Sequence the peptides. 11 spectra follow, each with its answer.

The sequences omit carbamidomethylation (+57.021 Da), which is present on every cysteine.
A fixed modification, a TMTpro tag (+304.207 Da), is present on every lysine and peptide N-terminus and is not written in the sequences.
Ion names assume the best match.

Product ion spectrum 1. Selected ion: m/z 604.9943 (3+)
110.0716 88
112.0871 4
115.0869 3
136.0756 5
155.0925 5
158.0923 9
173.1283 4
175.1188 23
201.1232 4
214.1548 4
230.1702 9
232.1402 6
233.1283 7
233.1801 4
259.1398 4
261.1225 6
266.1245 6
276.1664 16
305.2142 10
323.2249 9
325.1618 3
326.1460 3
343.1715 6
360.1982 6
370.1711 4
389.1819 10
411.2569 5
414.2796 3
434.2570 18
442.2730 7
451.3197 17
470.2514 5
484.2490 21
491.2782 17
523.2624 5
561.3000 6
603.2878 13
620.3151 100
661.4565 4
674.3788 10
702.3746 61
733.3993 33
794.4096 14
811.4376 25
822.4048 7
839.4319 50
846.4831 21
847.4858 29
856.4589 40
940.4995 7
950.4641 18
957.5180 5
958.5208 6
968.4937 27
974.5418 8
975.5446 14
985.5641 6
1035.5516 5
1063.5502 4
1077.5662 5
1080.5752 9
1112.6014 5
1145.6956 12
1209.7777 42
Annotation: 175.1188 = y(1) +R | 232.1402 = y(2) +G | 360.1982 = y(3) +Q | 523.2624 = y(4) +Y | 620.3151 = y(5) +P | 733.3993 = y(6) +I | 846.4831 = y(7) +L | 974.5418 = y(8) +Q | 434.2570 = b(1) +E | 491.2782 = b(2) +G | 702.3746 = b(4) +PN | 839.4319 = b(5) +H | 484.2490 = b(6)++ +Q | 1080.5752 = b(7) +L | 158.0923 = y(1)-NH3 | 343.1715 = y(3)-NH3 | 603.2878 = y(5)-NH3 | 957.5180 = y(8)-NH3 | 822.4048 = b(5)-NH3 | 950.4641 = b(6)-NH3 | 1063.5502 = b(7)-NH3 | 674.3788 = a(4) | 811.4376 = a(5) | 233.1283 = internal-PY-CO | 261.1225 = internal-PY | 266.1245 = internal-HQ | 389.1819 = internal-PYQ | 110.0716 = imm(H) | 112.0871 = imm(R-NH3) | 136.0756 = imm(Y) | 305.2142 = whole tag
Shortlist:
  EGPNHQLIPYQGR 99%
PTMs: only the fixed ones; Molecular formula: C74[13C]7H126N22[15N]2O23; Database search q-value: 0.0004; Residues the ladder does not order: P3-N4

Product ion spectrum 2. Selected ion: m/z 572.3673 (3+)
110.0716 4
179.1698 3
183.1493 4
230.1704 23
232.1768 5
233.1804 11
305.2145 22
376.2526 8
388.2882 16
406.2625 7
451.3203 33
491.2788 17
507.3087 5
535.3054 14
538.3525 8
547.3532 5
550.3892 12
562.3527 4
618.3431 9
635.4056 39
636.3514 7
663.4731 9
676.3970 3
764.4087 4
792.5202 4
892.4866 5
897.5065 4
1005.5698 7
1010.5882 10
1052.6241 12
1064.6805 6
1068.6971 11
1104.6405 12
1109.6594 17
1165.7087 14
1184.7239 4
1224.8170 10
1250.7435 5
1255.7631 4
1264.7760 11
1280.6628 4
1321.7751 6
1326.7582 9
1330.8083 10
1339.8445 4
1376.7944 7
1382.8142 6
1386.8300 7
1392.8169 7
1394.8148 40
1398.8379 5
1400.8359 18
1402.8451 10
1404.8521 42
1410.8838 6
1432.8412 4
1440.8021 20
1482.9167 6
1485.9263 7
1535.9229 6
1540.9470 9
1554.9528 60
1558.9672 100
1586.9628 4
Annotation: 451.3203 = y(1) +K | 550.3892 = y(2) +V | 663.4731 = y(3) +L | 792.5202 = y(4) +E | 1224.8170 = y(5) +K | 1339.8445 = y(6) +D | 376.2526 = b(1) +A | 491.2788 = b(2) +D | 1052.6241 = b(4) +KE | 1165.7087 = b(5) +L | 1264.7760 = b(6) +V | 305.2145 = whole tag
Shortlist:
  ADKELVK 99%
PTMs: only the fixed ones; Molecular formula: C59[13C]21H138N12[15N]6O21; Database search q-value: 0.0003; Residues the ladder does not order: none

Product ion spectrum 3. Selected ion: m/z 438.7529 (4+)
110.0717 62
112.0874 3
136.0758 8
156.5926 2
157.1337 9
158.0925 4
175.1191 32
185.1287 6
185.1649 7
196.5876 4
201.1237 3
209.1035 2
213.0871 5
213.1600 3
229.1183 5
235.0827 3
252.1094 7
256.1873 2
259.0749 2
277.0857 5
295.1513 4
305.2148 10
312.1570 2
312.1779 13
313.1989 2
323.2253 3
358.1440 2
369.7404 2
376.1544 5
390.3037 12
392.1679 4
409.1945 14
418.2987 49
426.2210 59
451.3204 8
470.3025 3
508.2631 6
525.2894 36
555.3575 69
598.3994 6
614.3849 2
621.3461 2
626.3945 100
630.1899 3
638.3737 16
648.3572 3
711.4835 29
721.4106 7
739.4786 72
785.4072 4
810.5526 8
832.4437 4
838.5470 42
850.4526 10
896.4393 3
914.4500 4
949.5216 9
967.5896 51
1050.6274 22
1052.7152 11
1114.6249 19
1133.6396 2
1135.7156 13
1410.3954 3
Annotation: 175.1191 = y(1) +R | 312.1779 = y(2) +H | 156.5926 = y(2)++ | 426.2210 = y(3) +N | 525.2894 = y(4) +V | 638.3737 = y(5) +L | 785.4072 = y(6) +M[+15.9949] | 914.4500 = y(7) +E | 418.2987 = b(1) +L | 555.3575 = b(2) +H | 626.3945 = b(3) +A | 739.4786 = b(4) +I | 838.5470 = b(5) +V | 967.5896 = b(6) +E | 1114.6249 = b(7) +M[+15.9949] | 158.0925 = y(1)-NH3 | 295.1513 = y(2)-NH3 | 409.1945 = y(3)-NH3 | 508.2631 = y(4)-NH3 | 621.3461 = y(5)-NH3 | 721.4106 = y(6)-CH4SO | 850.4526 = y(7)-CH4SO | 896.4393 = y(7)-H2O | 949.5216 = y(8)-CH4SO | 1133.6396 = y(10)-CH4SO | 1050.6274 = b(7)-CH4SO | 390.3037 = a(1) | 598.3994 = a(3) | 711.4835 = a(4) | 810.5526 = a(5) | 157.1337 = internal-AI-CO | 185.1287 = internal-AI | 185.1649 = internal-IV-CO | 201.1237 = internal-VE-CO | 209.1035 = internal-HA | 213.1600 = internal-IV | 229.1183 = internal-VE | 252.1094 = internal-NH | 259.0749 = internal-EM[+15.9949]-H2O | 277.0857 = internal-EM[+15.9949] | 358.1440 = internal-VEM[+15.9949]-H2O | 376.1544 = internal-VEM[+15.9949] | 110.0717 = imm(H) | 112.0874 = imm(R-NH3) | 305.2148 = whole tag
Shortlist:
  LHAIVEM[+15.9949]LVNHR 99%
PTMs: oxidation on M7; Molecular formula: C71[13C]7H131N21[15N]2O20S; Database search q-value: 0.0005; Residues the ladder does not order: none

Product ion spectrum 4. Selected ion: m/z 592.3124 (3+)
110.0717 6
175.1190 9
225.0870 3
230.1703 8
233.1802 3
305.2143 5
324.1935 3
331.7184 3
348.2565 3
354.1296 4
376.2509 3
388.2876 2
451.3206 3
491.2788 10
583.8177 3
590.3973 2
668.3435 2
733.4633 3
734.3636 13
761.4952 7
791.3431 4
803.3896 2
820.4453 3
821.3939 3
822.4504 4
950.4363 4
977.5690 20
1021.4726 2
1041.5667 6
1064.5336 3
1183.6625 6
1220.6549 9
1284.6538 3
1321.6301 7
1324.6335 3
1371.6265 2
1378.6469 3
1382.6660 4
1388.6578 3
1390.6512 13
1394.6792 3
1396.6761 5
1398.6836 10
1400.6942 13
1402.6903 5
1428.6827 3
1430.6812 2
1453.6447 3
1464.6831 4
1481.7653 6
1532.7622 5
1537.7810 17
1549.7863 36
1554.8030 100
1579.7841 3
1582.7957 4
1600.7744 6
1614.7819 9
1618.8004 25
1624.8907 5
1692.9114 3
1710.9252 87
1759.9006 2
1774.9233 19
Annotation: 175.1190 = y(1) +R | 1041.5667 = y(6) | 1284.6538 = y(8) +QD | 376.2509 = b(1) +A | 491.2788 = b(2) +D | 734.3636 = b(4) +QD | 821.3939 = b(5) +S | 950.4363 = b(6) +E | 1021.4726 = b(7) +A | 590.3973 = y(2)-NH3 | 761.4952 = y(4)-CH4SO | 977.5690 = y(6)-CH4SO | 1220.6549 = y(8)-CH4SO | 803.3896 = b(5)-H2O | 1582.7957 = b(9)-H2O | 348.2565 = a(1) | 1774.9233 = prec | 305.2143 = whole tag
Shortlist:
  ADQDSEAM[+15.9949]KR 90%
PTMs: oxidation on M8; Molecular formula: C60[13C]14H125N17[15N]4O26S; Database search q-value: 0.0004; Residues the ladder does not order: Q3-D4, M8-K9

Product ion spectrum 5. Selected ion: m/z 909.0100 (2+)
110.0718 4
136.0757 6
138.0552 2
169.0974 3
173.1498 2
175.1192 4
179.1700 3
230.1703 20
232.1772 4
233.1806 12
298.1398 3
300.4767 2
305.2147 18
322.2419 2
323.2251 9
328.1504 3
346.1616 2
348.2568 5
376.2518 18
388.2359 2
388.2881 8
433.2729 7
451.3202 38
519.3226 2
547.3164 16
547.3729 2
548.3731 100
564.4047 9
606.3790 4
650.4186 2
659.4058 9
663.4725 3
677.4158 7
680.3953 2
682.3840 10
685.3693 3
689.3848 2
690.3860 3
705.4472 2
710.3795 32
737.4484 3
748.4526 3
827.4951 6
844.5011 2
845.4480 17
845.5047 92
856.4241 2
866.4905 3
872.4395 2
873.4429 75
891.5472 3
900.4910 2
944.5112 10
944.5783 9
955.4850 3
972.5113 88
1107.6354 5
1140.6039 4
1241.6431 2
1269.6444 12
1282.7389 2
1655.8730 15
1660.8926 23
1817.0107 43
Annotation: 451.3202 = y(1) +K | 548.3731 = y(2) +P | 677.4158 = y(3) +E | 748.4526 = y(4) +A | 845.5047 = y(5) +P | 944.5783 = y(6) +V | 1107.6354 = y(7) +Y | 376.2518 = b(1) +A | 433.2729 = b(2) +G | 547.3164 = b(3) +N | 710.3795 = b(4) +Y | 873.4429 = b(5) +Y | 972.5113 = b(6) +V | 1140.6039 = b(8) +PA | 1269.6444 = b(9) +E | 659.4058 = y(3)-H2O | 827.4951 = y(5)-H2O | 856.4241 = b(5)-NH3 | 955.4850 = b(6)-NH3 | 348.2568 = a(1) | 519.3226 = a(3) | 682.3840 = a(4) | 845.4480 = a(5) | 944.5112 = a(6) | 1241.6431 = a(9) | 900.4910 = prec-NH3++ | 1817.0107 = prec | 169.0974 = internal-PA | 298.1398 = internal-PAE | 136.0757 = imm(Y) | 305.2147 = whole tag
Shortlist:
  AGNYYVPAEPK 99%
PTMs: only the fixed ones; Molecular formula: C72[13C]14H131N15[15N]4O23; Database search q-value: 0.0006; Residues the ladder does not order: none

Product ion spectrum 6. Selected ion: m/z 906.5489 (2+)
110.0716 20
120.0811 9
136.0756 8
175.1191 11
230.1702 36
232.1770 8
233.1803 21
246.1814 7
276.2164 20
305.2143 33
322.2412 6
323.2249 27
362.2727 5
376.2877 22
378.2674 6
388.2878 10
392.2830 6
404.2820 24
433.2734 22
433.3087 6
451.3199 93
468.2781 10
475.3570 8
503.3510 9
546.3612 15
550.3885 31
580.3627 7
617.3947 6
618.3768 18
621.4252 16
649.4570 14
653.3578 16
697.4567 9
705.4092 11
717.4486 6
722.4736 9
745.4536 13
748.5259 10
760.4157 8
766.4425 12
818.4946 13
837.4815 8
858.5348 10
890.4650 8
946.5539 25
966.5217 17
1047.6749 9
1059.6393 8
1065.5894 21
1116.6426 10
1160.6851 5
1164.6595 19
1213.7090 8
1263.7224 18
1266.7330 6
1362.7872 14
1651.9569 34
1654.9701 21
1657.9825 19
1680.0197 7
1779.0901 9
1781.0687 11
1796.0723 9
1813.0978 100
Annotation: 451.3199 = y(1) +K | 550.3885 = y(2) +V | 697.4567 = y(3) +F | 1266.7330 = y(8) | 433.2734 = b(1) +Q | 546.3612 = b(2) +I | 617.3947 = b(3) +A | 745.4536 = b(4) +Q | 858.5348 = b(5) +L | 433.3087 = y(1)-H2O | 1362.7872 = y(9)-NH3 | 120.0811 = imm(F) | 305.2143 = whole tag
Shortlist:
  QIAQLQEFVK 99%
PTMs: only the fixed ones; Molecular formula: C71[13C]14H140N16[15N]4O22; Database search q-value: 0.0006; Residues the ladder does not order: Q6-E7

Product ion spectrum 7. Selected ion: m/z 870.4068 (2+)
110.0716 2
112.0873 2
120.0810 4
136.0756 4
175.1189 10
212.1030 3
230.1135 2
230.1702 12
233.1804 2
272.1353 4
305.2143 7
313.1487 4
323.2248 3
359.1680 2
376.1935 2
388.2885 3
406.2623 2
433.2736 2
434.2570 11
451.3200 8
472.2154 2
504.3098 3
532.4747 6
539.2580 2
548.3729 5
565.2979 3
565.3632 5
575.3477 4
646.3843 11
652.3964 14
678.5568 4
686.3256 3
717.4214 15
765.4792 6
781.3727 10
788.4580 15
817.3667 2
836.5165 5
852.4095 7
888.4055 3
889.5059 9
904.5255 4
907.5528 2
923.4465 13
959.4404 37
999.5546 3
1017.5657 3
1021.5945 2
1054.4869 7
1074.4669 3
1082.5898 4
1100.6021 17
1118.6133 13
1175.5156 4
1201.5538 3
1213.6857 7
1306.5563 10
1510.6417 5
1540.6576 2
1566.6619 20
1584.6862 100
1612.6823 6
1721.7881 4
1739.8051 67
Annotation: 175.1189 = y(1) +R | 376.1935 = y(3) +SN | 539.2580 = y(4) +Y | 686.3256 = y(5) +F | 817.3667 = y(6) +M | 888.4055 = y(7) +A | 959.4404 = y(8) +A | 1074.4669 = y(9) +D | 1175.5156 = y(10) +T | 1306.5563 = y(11) +M | 434.2570 = b(1) +E | 565.2979 = b(2) +M | 781.3727 = b(4) +TD | 852.4095 = b(5) +A | 923.4465 = b(6) +A | 1054.4869 = b(7) +M | 1201.5538 = b(8) +F | 272.1353 = y(2)-NH3 | 359.1680 = y(3)-NH3 | 406.2623 = a(1) | 1739.8051 = prec | 112.0873 = imm(R-NH3) | 120.0810 = imm(F) | 136.0756 = imm(Y) | 305.2143 = whole tag
Shortlist:
  EMTDAAMFYSNR 99%
PTMs: only the fixed ones; Molecular formula: C68[13C]7H115N17[15N]2O24S2; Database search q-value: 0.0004; Residues the ladder does not order: S10-N11

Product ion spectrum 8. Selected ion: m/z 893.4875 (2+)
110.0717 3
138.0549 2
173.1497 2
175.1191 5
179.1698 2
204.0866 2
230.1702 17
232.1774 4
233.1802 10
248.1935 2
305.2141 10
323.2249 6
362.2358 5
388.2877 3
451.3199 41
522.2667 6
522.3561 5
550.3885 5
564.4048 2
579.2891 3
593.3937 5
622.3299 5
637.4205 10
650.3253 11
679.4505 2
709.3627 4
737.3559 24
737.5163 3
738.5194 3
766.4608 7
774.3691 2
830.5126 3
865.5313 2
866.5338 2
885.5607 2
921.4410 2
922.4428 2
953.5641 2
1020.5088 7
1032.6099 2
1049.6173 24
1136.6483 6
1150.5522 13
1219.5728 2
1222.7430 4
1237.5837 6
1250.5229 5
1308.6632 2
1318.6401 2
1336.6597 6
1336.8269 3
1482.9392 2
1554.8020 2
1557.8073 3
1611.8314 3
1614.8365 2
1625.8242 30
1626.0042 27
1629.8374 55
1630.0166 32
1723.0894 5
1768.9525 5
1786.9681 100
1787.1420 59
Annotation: 451.3199 = y(1) +K | 550.3885 = y(2) +V | 637.4205 = y(3) +S | 766.4608 = y(4) +E | 865.5313 = y(5) +V | 1049.6173 = y(7) +PS | 1136.6483 = y(8) +S | 362.2358 = b(1) +G | 522.2667 = b(2) +C | 579.2891 = b(3) +G | 650.3253 = b(4) +A | 737.3559 = b(5) +S | 921.4410 = b(7) +PS | 1020.5088 = b(8) +V | 622.3299 = a(4) | 709.3627 = a(5) | 305.2141 = whole tag | 922.4428 = b(7) 13C
Shortlist:
  GCGASPSVESVK 99%
PTMs: only the fixed ones; Molecular formula: C63[13C]14H130N16[15N]4O25S; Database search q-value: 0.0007; Residues the ladder does not order: P6-S7

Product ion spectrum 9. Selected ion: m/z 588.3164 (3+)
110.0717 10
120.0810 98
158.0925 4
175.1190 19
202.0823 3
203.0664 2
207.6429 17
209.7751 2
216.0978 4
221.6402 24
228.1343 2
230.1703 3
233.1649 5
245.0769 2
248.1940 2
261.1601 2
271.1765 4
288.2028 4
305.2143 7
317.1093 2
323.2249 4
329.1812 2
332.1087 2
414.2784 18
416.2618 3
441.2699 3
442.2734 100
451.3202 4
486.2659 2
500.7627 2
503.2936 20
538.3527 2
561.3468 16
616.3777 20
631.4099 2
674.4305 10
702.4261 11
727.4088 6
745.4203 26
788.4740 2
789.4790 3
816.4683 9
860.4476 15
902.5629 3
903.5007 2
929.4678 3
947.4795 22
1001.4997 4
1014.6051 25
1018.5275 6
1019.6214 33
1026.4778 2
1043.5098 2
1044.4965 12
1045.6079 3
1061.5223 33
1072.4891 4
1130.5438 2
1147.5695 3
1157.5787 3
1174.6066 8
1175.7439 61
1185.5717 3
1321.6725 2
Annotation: 175.1190 = y(1) +R | 288.2028 = y(2) +L | 416.2618 = y(3) +Q | 503.2936 = y(4) +S | 616.3777 = y(5) +L | 745.4203 = y(6) +E | 860.4476 = y(7) +D | 947.4795 = y(8) +S | 1061.5223 = y(9) +N | 1174.6066 = y(10) +L | 1321.6725 = y(11) +F | 442.2734 = b(1) +H | 221.6402 = b(1)++ | 702.4261 = b(3) +FL | 816.4683 = b(4) +N | 903.5007 = b(5) +S | 1018.5275 = b(6) +D | 1147.5695 = b(7) +E | 158.0925 = y(1)-NH3 | 271.1765 = y(2)-NH3 | 486.2659 = y(4)-NH3 | 727.4088 = y(6)-H2O | 929.4678 = y(8)-H2O | 1043.5098 = y(9)-H2O | 1044.4965 = y(9)-NH3 | 1157.5787 = y(10)-NH3 | 1001.4997 = b(6)-NH3 | 500.7627 = b(6)-H2O++ | 1130.5438 = b(7)-NH3 | 414.2784 = a(1) | 561.3468 = a(2) | 674.4305 = a(3) | 788.4740 = a(4) | 202.0823 = internal-NS | 203.0664 = internal-SD | 216.0978 = internal-SQ | 228.1343 = internal-LN | 233.1649 = internal-FL-CO | 245.0769 = internal-DE | 261.1601 = internal-FL | 317.1093 = internal-NSD | 329.1812 = internal-LSQ | 332.1087 = internal-SDE | 110.0717 = imm(H) | 120.0810 = imm(F) | 305.2143 = whole tag
Shortlist:
  HFLNSDELSQLR 99%
PTMs: only the fixed ones; Molecular formula: C71[13C]7H124N20[15N]2O24; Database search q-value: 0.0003; Residues the ladder does not order: none

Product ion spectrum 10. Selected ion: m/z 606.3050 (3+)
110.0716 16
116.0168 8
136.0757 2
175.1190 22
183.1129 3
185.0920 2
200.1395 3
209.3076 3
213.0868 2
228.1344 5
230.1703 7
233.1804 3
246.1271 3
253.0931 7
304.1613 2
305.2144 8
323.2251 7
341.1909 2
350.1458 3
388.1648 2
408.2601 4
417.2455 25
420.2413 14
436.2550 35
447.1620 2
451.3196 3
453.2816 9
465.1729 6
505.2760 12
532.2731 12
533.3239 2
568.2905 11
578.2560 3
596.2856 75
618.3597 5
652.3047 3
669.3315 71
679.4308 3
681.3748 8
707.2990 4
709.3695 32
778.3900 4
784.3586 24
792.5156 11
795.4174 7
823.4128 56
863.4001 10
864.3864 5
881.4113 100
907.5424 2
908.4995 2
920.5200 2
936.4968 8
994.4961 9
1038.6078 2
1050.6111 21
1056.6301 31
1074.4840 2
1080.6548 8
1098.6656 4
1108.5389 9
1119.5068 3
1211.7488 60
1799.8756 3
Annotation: 175.1190 = y(1) +R | 304.1613 = y(2) +E | 417.2455 = y(3) +L | 532.2731 = y(4) +D | 669.3315 = y(5) +H | 784.3586 = y(6) +D | 881.4113 = y(7) +P | 994.4961 = y(8) +L | 1108.5389 = y(9) +N | 436.2550 = b(1) +M | 596.2856 = b(2) +C | 709.3695 = b(3) +I | 823.4128 = b(4) +N | 936.4968 = b(5) +L | 652.3047 = y(5)-NH3 | 863.4001 = y(7)-H2O | 864.3864 = y(7)-NH3 | 408.2601 = a(1) | 568.2905 = a(2) | 681.3748 = a(3) | 795.4174 = a(4) | 908.4995 = a(5) | 185.0920 = internal-PD-CO | 200.1395 = internal-IN-CO | 213.0868 = internal-PD | 228.1344 = internal-IN | 253.0931 = internal-DH | 350.1458 = internal-PDH | 388.1648 = internal-CIN | 465.1729 = internal-PDHD | 578.2560 = internal-PDHDL | 707.2990 = internal-PDHDLE | 110.0716 = imm(H) | 305.2144 = whole tag
Shortlist:
  MCINLPDHDLER 99%
PTMs: only the fixed ones; Molecular formula: C70[13C]7H126N20[15N]2O24S2; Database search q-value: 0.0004; Residues the ladder does not order: none

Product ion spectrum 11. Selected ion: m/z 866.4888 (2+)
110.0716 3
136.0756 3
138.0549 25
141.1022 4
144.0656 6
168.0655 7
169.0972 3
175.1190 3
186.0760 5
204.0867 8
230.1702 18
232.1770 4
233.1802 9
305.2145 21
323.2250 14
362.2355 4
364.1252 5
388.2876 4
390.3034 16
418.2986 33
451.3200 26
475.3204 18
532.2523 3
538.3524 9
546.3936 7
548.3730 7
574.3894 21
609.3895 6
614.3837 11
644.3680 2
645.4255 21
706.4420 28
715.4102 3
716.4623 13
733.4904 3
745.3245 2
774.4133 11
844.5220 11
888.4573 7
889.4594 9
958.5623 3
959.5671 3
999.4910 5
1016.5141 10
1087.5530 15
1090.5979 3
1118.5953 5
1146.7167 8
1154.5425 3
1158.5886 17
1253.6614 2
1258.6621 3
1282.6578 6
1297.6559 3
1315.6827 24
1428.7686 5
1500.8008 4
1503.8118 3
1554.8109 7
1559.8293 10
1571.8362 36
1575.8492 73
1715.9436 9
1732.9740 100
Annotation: 451.3200 = y(1) +K | 614.3837 = y(2) +Y | 774.4133 = y(3) +C | 888.4573 = y(4) +N | 1016.5141 = y(5) +Q | 1087.5530 = y(6) +A | 1158.5886 = y(7) +A | 418.2986 = b(1) +I | 475.3204 = b(2) +G | 574.3894 = b(3) +V | 645.4255 = b(4) +A | 716.4623 = b(5) +A | 844.5220 = b(6) +Q | 958.5623 = b(7) +N | 1118.5953 = b(8) +C | 999.4910 = y(5)-NH3 | 1297.6559 = y(9)-NH3 | 390.3034 = a(1) | 546.3936 = a(3) | 1090.5979 = a(8) | 136.0756 = imm(Y) | 305.2145 = whole tag | 959.5671 = b(7) 13C
Shortlist:
  IGVAAQNCYK 99%
PTMs: only the fixed ones; Molecular formula: C64[13C]14H128N16[15N]4O21S; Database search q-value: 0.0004; Residues the ladder does not order: none

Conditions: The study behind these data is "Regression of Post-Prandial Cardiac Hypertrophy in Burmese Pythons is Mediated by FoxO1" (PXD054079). Derived from Python bivittatus. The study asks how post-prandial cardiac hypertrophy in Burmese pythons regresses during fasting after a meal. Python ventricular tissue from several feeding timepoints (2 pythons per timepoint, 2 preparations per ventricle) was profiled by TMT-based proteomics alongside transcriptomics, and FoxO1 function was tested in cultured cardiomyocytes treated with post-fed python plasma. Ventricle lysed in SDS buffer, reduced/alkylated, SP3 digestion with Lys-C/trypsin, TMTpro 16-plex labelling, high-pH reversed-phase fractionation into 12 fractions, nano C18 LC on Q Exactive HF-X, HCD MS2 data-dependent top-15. The proteins were cleaved with trypsin. Run on Q Exactive HF-X. Processing: isotope clusters collapsed and converted to charge 1; other peaks left as measured.